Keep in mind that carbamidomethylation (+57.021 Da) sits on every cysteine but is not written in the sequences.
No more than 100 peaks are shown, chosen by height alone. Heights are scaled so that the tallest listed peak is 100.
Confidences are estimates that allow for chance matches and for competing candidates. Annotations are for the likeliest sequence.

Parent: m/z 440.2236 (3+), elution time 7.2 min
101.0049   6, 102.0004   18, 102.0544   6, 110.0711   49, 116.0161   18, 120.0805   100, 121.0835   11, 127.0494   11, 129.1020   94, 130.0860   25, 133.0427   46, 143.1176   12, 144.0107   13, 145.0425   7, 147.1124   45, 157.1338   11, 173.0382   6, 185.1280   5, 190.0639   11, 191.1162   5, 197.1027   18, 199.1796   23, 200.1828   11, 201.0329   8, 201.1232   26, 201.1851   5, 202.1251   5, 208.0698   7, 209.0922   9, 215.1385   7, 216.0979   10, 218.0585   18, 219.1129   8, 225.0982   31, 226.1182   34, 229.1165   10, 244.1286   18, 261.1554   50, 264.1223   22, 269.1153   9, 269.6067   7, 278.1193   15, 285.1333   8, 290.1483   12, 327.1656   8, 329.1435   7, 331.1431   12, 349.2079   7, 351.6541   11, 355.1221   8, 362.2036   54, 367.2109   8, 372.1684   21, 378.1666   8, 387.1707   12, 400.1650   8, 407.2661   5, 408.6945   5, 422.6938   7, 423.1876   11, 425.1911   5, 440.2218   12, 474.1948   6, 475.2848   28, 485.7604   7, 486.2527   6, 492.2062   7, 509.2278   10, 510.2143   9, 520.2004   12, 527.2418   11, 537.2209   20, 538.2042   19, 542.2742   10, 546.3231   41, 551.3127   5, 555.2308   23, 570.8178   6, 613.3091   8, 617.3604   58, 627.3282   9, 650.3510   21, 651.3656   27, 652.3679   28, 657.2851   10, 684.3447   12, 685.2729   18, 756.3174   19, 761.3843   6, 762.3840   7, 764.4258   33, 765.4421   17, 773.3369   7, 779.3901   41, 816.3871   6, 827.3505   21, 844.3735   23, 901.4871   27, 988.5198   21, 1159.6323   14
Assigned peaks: [(147.1124, "y1"), (261.1554, "y2"), (362.2036, "y3"), (475.2848, "y4"), (546.3231, "y5"), (617.3604, "y6"), (764.4258, "y7"), (901.4871, "y8"), (988.5198, "y9"), (218.0585, "b2"), (331.1431, "b3"), (555.2308, "b5"), (278.1193, "b5^2"), (351.6541, "b6^2"), (773.3369, "b7"), (387.1707, "b7^2"), (844.3735, "b8"), (422.6938, "b8^2"), (129.1020, "y1-H2O"), (130.0860, "y1-NH3"), (244.1286, "y2-NH3"), (485.7604, "y9-H2O^2"), (486.2527, "y9-NH3^2"), (400.1650, "b4-H2O"), (537.2209, "b5-H2O"), (269.1153, "b5-H2O^2"), (378.1666, "b7-H2O^2"), (133.0427, "a1"), (190.0639, "a2"), (527.2418, "a5"), (440.2218, "p^3"), (157.1338, "internal AL-CO"), (185.1280, "internal AL"), (191.1162, "internal FA-CO"), (197.1027, "internal SH-CO"), (201.1232, "internal LS"), (215.1385, "internal LT"), (216.0979, "internal TN"), (219.1129, "internal FA"), (225.0982, "internal SH"), (285.1333, "internal HF"), (290.1483, "internal FAA"), (372.1684, "internal SHF"), (110.0711, "imm H"), (120.0805, "imm F"), (121.0835, "imm F 13C"), (202.1251, "internal LS 13C")]
Peptide: CGLSHFAALTNK [near certain]
Modified residues: only the fixed ones | Theoretical neutral mass: 1317.6500 Da | Error: -0.7 ppm | Explained intensity: 63% | Bond coverage: 10 of 11 | Neutral mass: 1317.649 Da | Order taken from the database: C1-G2

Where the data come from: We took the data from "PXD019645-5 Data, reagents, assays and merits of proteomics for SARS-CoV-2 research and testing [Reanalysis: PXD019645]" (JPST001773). Protein digestion was performed with trypsin. Instrument: Orbitrap Fusion Lumos.